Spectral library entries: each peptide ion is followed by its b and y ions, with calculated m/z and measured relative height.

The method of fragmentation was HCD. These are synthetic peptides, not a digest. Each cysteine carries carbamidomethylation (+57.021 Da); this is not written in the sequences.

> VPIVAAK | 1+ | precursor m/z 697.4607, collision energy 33
• 147.113 (int. 120) y1
• 197.128 (int. 390) b2
• 218.150 (int. 130) y2
• 289.187 (int. 450) y3
• 310.213 (int. 1000) b3
• 388.255 (int. 510) y4
• 409.281 (int. 520) b4
• 480.318 (int. 460) b5
• 501.340 (int. 40) y5
• 551.355 (int. 200) b6
• 598.392 (int. 370) y6

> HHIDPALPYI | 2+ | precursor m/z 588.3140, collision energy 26
• 132.102 (int. 40) y1
• 275.125 (int. 40) b2
• 295.165 (int. 80) y2
• 336.167 (int. 20) b6++
• 388.209 (int. 30) b3
• 392.218 (int. 680) y3
• 392.709 (int. 50) b7++
• 441.235 (int. 140) b8++
• 503.236 (int. 90) b4
• 671.326 (int. 160) b6
• 784.410 (int. 1000) b7
• 1044.526 (int. 50) b9

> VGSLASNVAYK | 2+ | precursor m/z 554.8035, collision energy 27
• 147.113 (int. 60) y1
• 157.097 (int. 200) b2
• 244.129 (int. 230) b3
• 310.176 (int. 100) y2
• 357.213 (int. 50) b4
• 376.701 (int. 10) y7++
• 381.213 (int. 90) y3
• 428.250 (int. 40) b5
• 433.243 (int. 30) y8++
• 476.759 (int. 40) y9++
• 480.282 (int. 30) y4
• 594.325 (int. 70) y5
• 681.357 (int. 530) y6
• 728.394 (int. 10) b8
• 752.394 (int. 1000) y7
• 799.431 (int. 10) b9
• 865.478 (int. 200) y8
• 952.510 (int. 220) y9
• 1009.531 (int. 420) y10

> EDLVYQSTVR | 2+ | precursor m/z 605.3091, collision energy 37
• 175.119 (int. 160) y1
• 245.077 (int. 650) b2
• 274.187 (int. 40) y2
• 358.161 (int. 210) b3
• 375.235 (int. 50) y3
• 457.229 (int. 10) b4
• 462.267 (int. 230) y4
• 590.326 (int. 300) y5
• 753.389 (int. 1000) y6
• 852.457 (int. 280) y7
• 965.541 (int. 70) y8
• 1080.568 (int. 10) y9

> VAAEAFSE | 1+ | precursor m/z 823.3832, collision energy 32
• 148.060 (int. 110) y1
• 171.113 (int. 810) b2
• 235.092 (int. 790) y2
• 242.150 (int. 1000) b3
• 371.193 (int. 860) b4
• 382.161 (int. 280) y3
• 442.230 (int. 700) b5
• 453.198 (int. 70) y4
• 582.241 (int. 60) y5
• 589.298 (int. 150) b6
• 676.330 (int. 50) b7